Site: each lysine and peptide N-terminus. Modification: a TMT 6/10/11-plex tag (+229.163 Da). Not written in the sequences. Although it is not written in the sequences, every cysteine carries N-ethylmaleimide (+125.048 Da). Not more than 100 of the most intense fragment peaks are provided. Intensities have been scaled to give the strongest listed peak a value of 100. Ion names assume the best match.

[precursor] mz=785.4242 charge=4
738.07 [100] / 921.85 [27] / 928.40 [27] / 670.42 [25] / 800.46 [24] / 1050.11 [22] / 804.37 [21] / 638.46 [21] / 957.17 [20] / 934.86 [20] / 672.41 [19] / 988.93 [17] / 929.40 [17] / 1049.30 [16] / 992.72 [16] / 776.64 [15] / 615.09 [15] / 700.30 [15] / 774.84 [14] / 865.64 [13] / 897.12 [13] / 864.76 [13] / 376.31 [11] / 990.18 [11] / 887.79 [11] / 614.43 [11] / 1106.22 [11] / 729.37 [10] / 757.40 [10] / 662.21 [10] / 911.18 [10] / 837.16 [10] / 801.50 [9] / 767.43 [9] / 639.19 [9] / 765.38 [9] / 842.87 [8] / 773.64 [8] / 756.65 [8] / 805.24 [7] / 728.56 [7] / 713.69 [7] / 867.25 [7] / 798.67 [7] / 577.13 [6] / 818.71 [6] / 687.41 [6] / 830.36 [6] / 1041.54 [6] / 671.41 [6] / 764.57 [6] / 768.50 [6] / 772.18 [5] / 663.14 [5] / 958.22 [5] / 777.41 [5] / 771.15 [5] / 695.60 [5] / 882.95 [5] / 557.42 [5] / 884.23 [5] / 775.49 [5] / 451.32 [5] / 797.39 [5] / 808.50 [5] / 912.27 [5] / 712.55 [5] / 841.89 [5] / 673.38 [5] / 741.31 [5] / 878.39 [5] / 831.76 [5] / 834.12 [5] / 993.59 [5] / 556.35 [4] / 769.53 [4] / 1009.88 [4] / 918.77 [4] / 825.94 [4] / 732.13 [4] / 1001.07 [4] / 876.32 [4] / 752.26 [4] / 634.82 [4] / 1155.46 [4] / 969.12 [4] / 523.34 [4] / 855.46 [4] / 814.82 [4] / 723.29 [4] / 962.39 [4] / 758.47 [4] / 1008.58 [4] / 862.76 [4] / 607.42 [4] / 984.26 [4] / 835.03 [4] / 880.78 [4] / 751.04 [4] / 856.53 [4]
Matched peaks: {"b16 3+": 738.07, "b12 2+": 921.85, "y7": 928.40, "b13 2+": 957.17, "y7 isotope": 929.40, "b14 2+": 992.72, "y4": 614.43, "b16 2+": 1106.22, "y5": 729.37, "y8": 1041.54, "y3": 451.32, "b5": 741.31}
Peptide call: LLNNGDKWEAEIAANIQADYLYR
Match confidence: 0.99
Matched intensity: 27%; Source protein: NADH dehydrogenase [ubiquinone] iron-sulfur protein 8, mitochondrial (Ndufs8, Q8K3J1); Protein's organism: Mus musculus; Precursor neutral mass: 3137.668 Da

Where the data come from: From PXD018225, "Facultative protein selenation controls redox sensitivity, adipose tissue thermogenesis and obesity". Organism(s): Mus musculus. The study developed a mass spectrometric method to detect selenium incorporated into proteins in place of sulfur, focusing on thermogenic adipose tissue in mice. It examined facultative selenocysteine incorporation at cysteine sites such as UCP1 C253 and the effect of dietary selenium supplementation. The sample was digested using trypsin. Instrument: LTQ Orbitrap Velos, CID. Expect fragment mass errors of up to 0.5 m/z.